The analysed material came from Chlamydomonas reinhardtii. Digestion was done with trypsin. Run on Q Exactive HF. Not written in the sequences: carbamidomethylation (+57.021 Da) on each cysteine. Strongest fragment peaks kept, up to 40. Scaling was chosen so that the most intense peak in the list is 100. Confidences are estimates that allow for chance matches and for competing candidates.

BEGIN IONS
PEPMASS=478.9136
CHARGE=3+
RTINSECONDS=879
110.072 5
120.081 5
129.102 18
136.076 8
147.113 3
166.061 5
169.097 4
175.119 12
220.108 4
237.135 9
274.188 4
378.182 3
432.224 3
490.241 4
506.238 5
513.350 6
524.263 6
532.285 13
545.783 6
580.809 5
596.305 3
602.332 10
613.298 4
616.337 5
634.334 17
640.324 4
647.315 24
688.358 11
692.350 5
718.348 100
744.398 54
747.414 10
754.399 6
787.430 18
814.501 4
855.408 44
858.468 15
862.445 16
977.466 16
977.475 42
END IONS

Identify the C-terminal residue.
Lysine [K].

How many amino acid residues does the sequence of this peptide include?
Number of residues: 13.

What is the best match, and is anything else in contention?
* GVSTLDDIKQCAK (confidence 99%)

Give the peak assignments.
y1 147.113
y3 378.182
y4 506.238
y5 634.334
y6 747.414
y7 862.445
y8 977.475
y9++ 545.783
y10++ 596.305
a2 129.102

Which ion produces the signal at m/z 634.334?
The ion observed at m/z 634.334 is y5. It represents the last 5 residues (KQCAK), charge 1+.

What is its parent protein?
Uncharacterized protein (CHLRE_03g190281v5, A0A2K3DYD4), residues 97 to 109; it is shared, with other genes numbering 1.

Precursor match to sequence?
Referenced to the computed m/z of 478.9134, the error is +0.4 ppm.